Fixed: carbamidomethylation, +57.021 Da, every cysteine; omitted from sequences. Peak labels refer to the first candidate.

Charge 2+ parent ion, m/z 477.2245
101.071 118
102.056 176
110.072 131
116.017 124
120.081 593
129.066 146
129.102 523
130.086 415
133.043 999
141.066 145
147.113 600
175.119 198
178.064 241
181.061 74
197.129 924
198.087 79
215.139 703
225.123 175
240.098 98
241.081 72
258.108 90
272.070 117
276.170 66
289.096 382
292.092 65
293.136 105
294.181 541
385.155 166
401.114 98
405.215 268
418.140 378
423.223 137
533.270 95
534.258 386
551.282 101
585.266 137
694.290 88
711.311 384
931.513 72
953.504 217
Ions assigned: [(147.113, "y1"), (294.181, "y2"), (423.223, "y3"), (551.282, "y4"), (711.311, "y5"), (129.102, "y1-H2O"), (130.086, "y1-NH3"), (276.170, "y2-H2O"), (405.215, "y3-H2O"), (533.270, "y4-H2O"), (534.258, "y4-NH3"), (694.290, "y5-NH3"), (225.123, "b2-H2O"), (385.155, "b3-H2O"), (102.056, "a1"), (215.139, "a2"), (240.098, "QE-H2O internal"), (258.108, "QE internal"), (289.096, "CQ internal"), (418.140, "CQE internal"), (101.071, "Q immonium"), (120.081, "F immonium"), (133.043, "C(cam) immonium")]
Plausible peptides: {"ELCQEFK": "99%"}
Chemical formula: C41H64N10O14S
Monoisotopic mass: 952.4324 Da
Precursor mass error: +2.1 ppm
Order taken from the database: E1-L2

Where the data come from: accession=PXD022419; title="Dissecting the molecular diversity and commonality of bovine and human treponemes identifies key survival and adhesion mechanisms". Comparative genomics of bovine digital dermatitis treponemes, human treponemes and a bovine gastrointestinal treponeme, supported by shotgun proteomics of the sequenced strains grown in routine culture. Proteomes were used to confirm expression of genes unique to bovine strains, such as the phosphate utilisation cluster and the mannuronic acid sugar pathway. The sample: material: cell pellet. The peptides result from digestion with trypsin. Which instrument? Q Exactive.